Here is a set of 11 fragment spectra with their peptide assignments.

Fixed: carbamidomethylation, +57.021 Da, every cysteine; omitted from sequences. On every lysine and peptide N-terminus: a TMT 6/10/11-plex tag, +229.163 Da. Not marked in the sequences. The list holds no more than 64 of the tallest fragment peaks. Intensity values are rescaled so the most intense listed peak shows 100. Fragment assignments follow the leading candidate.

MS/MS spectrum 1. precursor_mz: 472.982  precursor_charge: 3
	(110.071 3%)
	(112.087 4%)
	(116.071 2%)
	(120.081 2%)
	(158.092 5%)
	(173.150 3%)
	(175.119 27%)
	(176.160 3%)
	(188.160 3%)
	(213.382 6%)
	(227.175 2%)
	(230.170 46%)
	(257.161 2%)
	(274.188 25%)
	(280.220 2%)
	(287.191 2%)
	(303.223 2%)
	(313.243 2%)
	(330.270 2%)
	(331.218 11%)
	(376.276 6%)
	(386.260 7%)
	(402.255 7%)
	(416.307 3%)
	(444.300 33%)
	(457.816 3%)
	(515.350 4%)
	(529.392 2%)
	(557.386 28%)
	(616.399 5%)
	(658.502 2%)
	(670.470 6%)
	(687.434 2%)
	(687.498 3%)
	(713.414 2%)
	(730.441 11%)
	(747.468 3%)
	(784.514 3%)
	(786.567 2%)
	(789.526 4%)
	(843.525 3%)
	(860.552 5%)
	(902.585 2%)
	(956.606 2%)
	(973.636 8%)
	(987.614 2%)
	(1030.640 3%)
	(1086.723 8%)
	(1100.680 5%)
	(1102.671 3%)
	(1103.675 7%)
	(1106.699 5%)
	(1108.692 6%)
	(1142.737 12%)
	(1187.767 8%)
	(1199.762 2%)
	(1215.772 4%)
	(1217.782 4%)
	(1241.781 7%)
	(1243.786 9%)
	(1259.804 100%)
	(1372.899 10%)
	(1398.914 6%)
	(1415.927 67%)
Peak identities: 175.119 = y1, 747.468 = y4, 860.552 = y5, 973.636 = y6, 1086.723 = y7, 331.218 = b1, 444.300 = b2, 557.386 = b3, 670.470 = b4, 784.514 = b5, 158.092 = y1-NH3, 515.350 = y2-NH3, 616.399 = y3-NH3, 730.441 = y4-NH3, 843.525 = y5-NH3, 956.606 = y6-NH3, 303.223 = a1, 416.307 = a2, 529.392 = a3, 112.087 = Imm-R-NH3, 230.170 = cleaved tag
Leading candidate: TILLNTKR
Match probability: 99%
Monoisotopic mass: 1415.9230 Da; Intensity explained: 38%; Backbone bonds with an ion: 6 of 7; Taxon: Homo sapiens

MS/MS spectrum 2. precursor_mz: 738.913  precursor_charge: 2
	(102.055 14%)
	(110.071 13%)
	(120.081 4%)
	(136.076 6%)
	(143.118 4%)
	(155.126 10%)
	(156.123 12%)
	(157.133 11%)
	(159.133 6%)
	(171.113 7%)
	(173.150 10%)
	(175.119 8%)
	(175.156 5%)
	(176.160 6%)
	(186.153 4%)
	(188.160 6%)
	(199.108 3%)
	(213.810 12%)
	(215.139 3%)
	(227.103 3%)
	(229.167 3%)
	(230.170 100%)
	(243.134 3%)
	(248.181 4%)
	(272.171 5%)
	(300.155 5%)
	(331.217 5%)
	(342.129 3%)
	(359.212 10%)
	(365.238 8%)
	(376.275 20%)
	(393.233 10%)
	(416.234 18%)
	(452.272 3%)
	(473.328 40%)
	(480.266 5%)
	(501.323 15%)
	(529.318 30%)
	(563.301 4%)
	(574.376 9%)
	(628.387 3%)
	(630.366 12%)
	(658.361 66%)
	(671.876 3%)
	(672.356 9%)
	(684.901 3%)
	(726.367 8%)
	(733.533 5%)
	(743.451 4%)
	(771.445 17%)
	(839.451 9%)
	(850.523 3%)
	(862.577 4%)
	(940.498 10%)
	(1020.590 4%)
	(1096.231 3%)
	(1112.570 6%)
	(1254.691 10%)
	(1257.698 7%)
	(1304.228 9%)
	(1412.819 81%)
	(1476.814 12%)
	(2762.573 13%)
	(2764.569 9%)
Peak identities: 376.275 = y1, 473.328 = y2, 574.376 = y3, 850.523 = y5, 393.233 = b1, 480.266 = b2, 1020.590 = y7-CH4SO, 563.301 = b3-CH4SO, 726.367 = b4-CH4SO, 839.451 = b5-CH4SO, 940.498 = b6-CH4SO, 365.238 = a1, 452.272 = a2, 1476.814 = parent, 136.076 = Imm-Y, 230.170 = cleaved tag
Leading candidate: YSM(+15.99)YLTPK
Match probability: 90%
Monoisotopic mass: 1475.8100 Da; Intensity explained: 33%; Backbone bonds with an ion: 6 of 7; Taxon: Homo sapiens

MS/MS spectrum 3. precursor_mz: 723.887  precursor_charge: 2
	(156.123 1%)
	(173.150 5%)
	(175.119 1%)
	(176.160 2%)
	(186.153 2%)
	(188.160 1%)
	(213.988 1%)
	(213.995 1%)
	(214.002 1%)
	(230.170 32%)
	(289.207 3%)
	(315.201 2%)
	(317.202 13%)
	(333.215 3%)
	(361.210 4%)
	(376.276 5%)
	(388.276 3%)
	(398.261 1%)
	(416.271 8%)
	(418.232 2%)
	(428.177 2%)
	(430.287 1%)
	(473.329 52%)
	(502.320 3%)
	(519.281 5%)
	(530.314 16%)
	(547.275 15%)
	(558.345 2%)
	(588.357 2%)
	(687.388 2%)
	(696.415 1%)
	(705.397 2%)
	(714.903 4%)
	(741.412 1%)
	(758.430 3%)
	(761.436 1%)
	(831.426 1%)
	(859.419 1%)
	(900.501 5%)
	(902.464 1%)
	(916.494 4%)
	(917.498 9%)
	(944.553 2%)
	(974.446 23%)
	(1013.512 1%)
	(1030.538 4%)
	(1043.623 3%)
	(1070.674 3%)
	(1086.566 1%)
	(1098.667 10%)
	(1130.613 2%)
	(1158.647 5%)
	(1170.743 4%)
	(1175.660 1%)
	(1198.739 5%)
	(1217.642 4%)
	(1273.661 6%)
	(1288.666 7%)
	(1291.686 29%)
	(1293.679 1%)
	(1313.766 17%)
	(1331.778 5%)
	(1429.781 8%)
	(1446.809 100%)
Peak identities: 376.276 = y1, 473.329 = y2, 588.357 = y3, 900.501 = y6, 1086.566 = y8, 361.210 = b1, 418.232 = b2, 547.275 = b3, 859.419 = b6, 974.446 = b7, 333.215 = a1, 519.281 = a3, 831.426 = a6, 428.177 = int(PSQD), 230.170 = cleaved tag
Leading candidate: MGEPSQDPK
Match probability: 99%
Monoisotopic mass: 1445.7590 Da; Intensity explained: 33%; Backbone bonds with an ion: 6 of 8; Taxon: Homo sapiens

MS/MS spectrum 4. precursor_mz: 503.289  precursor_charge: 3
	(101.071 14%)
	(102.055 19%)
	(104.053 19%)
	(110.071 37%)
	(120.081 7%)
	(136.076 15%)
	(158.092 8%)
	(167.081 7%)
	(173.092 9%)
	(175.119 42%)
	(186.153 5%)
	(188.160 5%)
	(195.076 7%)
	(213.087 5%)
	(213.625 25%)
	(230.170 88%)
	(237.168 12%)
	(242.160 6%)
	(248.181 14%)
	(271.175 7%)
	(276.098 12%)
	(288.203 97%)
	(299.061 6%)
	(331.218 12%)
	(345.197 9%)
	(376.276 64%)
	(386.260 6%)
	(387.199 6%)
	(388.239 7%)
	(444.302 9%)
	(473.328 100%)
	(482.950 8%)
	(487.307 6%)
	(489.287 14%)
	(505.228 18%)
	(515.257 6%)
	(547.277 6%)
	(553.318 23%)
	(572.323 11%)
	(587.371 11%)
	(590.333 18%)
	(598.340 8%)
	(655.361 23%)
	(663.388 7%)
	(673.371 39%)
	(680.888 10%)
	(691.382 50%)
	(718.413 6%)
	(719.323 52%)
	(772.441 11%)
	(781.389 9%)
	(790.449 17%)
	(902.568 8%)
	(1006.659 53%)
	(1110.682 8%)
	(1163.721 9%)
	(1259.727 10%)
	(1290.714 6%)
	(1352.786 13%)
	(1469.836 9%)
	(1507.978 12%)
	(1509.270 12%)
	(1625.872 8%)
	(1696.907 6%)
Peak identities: 376.276 = y1, 473.328 = y2, 237.168 = y2 2+, 587.371 = y3, 718.413 = y4, 388.239 = b2, 489.287 = b3, 590.333 = b4, 691.382 = b5, 790.449 = b6, 572.323 = b4-H2O, 673.371 = b5-H2O, 772.441 = b6-H2O, 663.388 = a5, 104.053 = Imm-M, 230.170 = cleaved tag
Leading candidate: SATTTVMNPK
Match probability: 99%
Monoisotopic mass: 1506.8482 Da; Intensity explained: 40%; Backbone bonds with an ion: 8 of 9; Taxon: Homo sapiens

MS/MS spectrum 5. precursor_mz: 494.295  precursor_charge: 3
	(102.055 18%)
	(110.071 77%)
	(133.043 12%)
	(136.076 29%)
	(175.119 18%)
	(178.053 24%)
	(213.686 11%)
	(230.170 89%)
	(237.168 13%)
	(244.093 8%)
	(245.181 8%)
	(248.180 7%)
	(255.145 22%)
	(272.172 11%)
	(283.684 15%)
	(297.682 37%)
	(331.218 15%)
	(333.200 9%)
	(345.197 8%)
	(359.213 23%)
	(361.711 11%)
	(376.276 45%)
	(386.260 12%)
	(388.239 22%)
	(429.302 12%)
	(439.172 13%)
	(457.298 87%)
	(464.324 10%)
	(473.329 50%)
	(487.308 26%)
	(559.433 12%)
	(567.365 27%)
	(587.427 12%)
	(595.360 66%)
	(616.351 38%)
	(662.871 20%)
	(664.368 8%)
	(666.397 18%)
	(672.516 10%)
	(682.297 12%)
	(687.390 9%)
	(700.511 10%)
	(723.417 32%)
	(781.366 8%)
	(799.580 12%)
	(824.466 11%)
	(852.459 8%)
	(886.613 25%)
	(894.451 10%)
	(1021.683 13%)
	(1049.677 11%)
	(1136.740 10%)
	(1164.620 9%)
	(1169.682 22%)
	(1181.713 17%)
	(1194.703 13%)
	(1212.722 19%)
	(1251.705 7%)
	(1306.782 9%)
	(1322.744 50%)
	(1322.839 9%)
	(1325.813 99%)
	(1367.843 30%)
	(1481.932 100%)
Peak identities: 175.119 = y1, 272.172 = y2, 682.297 = y5, 781.366 = y6, 894.451 = y7, 587.427 = b1, 700.511 = b2, 799.580 = b3, 886.613 = b4, 1049.677 = b5, 255.145 = y2-NH3, 559.433 = a1, 672.516 = a2, 1021.683 = a5, 133.043 = Imm-C(cam), 136.076 = Imm-Y, 230.170 = cleaved tag
Leading candidate: KLVSYCPR
Match probability: 90%
Monoisotopic mass: 1479.8638 Da; Intensity explained: 21%; Backbone bonds with an ion: 7 of 7; Taxon: Homo sapiens

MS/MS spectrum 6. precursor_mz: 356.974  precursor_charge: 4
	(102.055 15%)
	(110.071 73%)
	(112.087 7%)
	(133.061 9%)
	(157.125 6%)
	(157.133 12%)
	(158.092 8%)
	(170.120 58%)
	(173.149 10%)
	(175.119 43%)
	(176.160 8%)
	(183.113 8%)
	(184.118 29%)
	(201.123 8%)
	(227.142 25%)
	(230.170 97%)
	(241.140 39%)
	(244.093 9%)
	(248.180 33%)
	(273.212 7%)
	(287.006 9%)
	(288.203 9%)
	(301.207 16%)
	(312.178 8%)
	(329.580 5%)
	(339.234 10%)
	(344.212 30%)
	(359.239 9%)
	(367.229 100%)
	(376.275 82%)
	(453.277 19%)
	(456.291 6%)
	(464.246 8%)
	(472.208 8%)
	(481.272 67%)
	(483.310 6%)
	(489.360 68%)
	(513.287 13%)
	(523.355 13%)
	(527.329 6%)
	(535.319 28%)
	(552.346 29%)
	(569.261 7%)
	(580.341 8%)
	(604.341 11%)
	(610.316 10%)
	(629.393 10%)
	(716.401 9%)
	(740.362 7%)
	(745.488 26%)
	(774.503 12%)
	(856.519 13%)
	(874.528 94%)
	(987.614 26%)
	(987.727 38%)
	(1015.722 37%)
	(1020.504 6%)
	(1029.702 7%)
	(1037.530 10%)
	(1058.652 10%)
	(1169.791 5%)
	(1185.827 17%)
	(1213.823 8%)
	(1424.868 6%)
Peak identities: 175.119 = y1, 745.488 = y4, 874.528 = y5, 987.614 = y6, 1058.652 = y7, 367.229 = b1, 184.118 = b1 2+, 158.092 = y1-NH3, 629.393 = y3-NH3, 856.519 = y5-H2O, 339.234 = a1, 523.355 = a3, 1424.868 = parent, 102.055 = Imm-E, 110.071 = Imm-H, 112.087 = Imm-R-NH3, 230.170 = cleaved tag
Leading candidate: HAIEVNKR
Match probability: 99%
Monoisotopic mass: 1423.8665 Da; Intensity explained: 41%; Backbone bonds with an ion: 5 of 7; Taxon: Homo sapiens

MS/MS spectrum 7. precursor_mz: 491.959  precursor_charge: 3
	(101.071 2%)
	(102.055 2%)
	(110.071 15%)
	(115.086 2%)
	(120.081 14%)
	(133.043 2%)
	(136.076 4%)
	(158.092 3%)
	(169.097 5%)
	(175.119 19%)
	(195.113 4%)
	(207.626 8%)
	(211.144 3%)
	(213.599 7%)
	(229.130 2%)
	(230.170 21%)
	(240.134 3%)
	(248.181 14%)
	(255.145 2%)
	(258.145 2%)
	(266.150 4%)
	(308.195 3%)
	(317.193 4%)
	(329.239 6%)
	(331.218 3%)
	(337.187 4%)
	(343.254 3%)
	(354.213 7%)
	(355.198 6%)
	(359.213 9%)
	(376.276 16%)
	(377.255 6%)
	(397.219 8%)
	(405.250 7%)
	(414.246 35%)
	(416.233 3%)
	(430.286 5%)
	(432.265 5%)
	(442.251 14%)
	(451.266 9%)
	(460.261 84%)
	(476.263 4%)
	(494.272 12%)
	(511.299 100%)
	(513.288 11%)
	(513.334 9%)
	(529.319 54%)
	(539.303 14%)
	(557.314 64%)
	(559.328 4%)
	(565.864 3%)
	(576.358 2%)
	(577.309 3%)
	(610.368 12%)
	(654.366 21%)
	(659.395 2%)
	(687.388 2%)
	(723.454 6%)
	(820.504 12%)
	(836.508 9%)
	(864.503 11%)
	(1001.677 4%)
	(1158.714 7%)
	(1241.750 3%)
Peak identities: 175.119 = y1, 317.193 = y3, 414.246 = y4, 207.626 = y4 2+, 511.299 = y5, 610.368 = y6, 723.454 = y7, 820.504 = y8, 359.213 = b1, 460.261 = b2, 557.314 = b3, 654.366 = b4, 864.503 = b6, 158.092 = y1-NH3, 229.130 = y2-NH3, 397.219 = y4-NH3, 494.272 = y5-NH3, 442.251 = b2-H2O, 539.303 = b3-H2O, 331.218 = a1, 432.265 = a2, 529.319 = a3, 836.508 = a6, 169.097 = int(PA), 195.113 = int(PP), 211.144 = int(PL), 240.134 = int(PAA), 266.150 = int(PPA), 308.195 = int(PPL), 337.187 = int(PPAA), 405.250 = int(PPPL), 102.055 = Imm-E, 230.170 = cleaved tag
Leading candidate: ETPPPLVPPAAR
Match probability: 99%
Monoisotopic mass: 1472.8554 Da; Intensity explained: 76%; Backbone bonds with an ion: 10 of 11; Taxon: Homo sapiens

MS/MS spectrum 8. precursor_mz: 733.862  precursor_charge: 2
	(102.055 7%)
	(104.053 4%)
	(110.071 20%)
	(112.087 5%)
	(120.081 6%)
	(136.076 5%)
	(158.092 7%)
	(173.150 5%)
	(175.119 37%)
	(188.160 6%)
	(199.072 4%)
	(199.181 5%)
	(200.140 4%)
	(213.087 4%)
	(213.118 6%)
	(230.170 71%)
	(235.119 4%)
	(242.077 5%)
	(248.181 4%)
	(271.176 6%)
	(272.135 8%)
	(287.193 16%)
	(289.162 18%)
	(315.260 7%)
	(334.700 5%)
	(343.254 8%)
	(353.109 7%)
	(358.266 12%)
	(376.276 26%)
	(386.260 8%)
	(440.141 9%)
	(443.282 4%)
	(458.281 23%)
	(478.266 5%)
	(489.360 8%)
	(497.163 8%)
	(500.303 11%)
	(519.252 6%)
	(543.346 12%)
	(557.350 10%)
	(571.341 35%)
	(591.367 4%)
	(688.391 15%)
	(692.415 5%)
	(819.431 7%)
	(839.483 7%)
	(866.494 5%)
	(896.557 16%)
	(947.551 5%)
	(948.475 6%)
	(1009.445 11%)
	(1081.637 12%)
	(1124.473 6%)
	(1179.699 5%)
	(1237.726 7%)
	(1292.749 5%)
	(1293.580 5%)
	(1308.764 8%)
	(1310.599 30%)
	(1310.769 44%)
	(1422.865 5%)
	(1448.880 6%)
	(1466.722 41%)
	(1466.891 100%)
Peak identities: 175.119 = y1, 289.162 = y2, 519.252 = y4, 1009.445 = y8, 1124.473 = y9, 343.254 = b1, 458.281 = b2, 557.350 = b3, 688.391 = b4, 819.431 = b5, 948.475 = b6, 158.092 = y1-NH3, 272.135 = y2-NH3, 315.260 = a1, 1466.722 = parent, 102.055 = Imm-E, 104.053 = Imm-M, 112.087 = Imm-R-NH3, 230.170 = cleaved tag
Leading candidate: LDVMMETENR
Match probability: 99%
Monoisotopic mass: 1465.7108 Da; Intensity explained: 37%; Backbone bonds with an ion: 8 of 9; Taxon: Homo sapiens

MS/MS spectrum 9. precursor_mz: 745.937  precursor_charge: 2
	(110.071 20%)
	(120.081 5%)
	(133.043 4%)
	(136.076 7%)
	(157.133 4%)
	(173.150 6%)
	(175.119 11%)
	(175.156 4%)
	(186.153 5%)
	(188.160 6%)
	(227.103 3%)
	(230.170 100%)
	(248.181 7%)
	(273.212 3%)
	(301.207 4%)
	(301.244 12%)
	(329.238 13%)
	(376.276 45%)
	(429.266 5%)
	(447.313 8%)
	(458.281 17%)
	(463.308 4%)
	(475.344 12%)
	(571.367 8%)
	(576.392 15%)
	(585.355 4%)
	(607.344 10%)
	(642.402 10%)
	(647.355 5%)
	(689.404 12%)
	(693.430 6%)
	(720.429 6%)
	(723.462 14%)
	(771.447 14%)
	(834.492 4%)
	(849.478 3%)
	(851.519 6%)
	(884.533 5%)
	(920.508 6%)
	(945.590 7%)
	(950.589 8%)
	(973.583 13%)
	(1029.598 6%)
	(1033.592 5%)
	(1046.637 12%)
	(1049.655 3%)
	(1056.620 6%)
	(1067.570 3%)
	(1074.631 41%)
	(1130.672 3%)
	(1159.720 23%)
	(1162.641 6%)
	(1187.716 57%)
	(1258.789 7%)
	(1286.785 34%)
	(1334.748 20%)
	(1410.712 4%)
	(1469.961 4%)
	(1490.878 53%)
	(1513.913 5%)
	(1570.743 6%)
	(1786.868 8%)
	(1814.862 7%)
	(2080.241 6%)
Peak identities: 376.276 = y1, 447.313 = y2, 607.344 = y3, 720.429 = y4, 849.478 = y5, 920.508 = y6, 1033.592 = y7, 1162.641 = y8, 329.238 = b1, 458.281 = b2, 571.367 = b3, 642.402 = b4, 771.447 = b5, 884.533 = b6, 301.244 = a1, 133.043 = Imm-C(cam), 230.170 = cleaved tag
Leading candidate: VELAEICAK
Match probability: 99%
Monoisotopic mass: 1489.8580 Da; Intensity explained: 35%; Backbone bonds with an ion: 8 of 8; Taxon: Homo sapiens

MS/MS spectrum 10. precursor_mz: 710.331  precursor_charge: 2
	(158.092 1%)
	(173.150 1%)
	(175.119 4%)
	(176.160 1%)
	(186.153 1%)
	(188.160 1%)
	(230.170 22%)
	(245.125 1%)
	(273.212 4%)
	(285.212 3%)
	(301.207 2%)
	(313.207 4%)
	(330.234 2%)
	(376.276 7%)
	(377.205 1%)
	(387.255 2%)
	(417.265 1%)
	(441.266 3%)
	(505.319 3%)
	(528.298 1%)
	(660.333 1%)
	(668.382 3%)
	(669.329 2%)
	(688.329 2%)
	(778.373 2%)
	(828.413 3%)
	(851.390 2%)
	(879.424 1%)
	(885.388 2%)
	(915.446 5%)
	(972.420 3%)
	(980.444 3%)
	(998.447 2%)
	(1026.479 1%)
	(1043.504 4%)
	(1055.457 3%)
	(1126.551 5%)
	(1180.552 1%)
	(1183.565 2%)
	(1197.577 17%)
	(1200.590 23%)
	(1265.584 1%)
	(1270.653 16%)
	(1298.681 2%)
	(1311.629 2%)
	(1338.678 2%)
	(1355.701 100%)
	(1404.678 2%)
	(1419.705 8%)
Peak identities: 175.119 = y1, 885.388 = y7, 972.420 = y8, 301.207 = b1, 158.092 = y1-NH3, 245.125 = y2-NH3, 1055.457 = y9-CH4SO, 778.373 = b5-CH4SO, 879.424 = b6-CH4SO, 273.212 = a1, 230.170 = cleaved tag
Leading candidate: AM(+15.99)SFCTSQSR
Match probability: 90%
Monoisotopic mass: 1418.6485 Da; Intensity explained: 16%; Backbone bonds with an ion: 4 of 9; Taxon: Homo sapiens

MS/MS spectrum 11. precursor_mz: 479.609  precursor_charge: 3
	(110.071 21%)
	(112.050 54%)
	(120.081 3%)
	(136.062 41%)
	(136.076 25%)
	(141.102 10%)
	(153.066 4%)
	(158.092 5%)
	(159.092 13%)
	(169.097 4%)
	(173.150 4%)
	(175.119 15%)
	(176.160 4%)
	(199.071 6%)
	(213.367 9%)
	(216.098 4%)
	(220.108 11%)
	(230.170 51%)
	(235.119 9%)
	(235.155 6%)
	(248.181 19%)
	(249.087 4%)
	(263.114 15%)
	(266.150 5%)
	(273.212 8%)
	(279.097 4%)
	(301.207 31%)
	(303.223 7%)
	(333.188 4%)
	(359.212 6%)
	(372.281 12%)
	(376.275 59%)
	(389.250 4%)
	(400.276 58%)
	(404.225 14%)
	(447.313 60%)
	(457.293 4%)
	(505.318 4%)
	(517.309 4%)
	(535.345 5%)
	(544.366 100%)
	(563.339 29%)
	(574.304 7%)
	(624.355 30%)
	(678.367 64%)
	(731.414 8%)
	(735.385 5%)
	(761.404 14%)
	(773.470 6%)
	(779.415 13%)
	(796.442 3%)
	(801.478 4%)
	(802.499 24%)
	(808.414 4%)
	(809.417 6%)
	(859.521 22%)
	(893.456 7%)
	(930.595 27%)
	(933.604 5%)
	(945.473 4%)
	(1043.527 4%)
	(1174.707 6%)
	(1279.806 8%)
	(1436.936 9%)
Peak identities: 376.275 = y1, 447.313 = y2, 544.366 = y3, 301.207 = b1, 400.276 = b2, 563.339 = b3, 678.367 = b4, 779.415 = b5, 893.456 = b6, 761.404 = b5-H2O, 1043.527 = b8-H2O, 273.212 = a1, 372.281 = a2, 535.345 = a3, 141.102 = int(PA-CO), 169.097 = int(PA), 216.098 = int(TN), 279.097 = int(YD), 136.076 = Imm-Y, 230.170 = cleaved tag
Leading candidate: AVYDTNPAK
Match probability: 99%
Monoisotopic mass: 1435.8077 Da; Intensity explained: 54%; Backbone bonds with an ion: 8 of 8; Taxon: Homo sapiens

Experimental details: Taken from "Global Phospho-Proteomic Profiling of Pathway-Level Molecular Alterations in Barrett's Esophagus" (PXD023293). Organism(s): Homo sapiens. The digestion used trypsin. Acquisition instrument: Q Exactive HF-X. Fragment peaks have been charge-reduced to 1+ wherever their charge could be determined.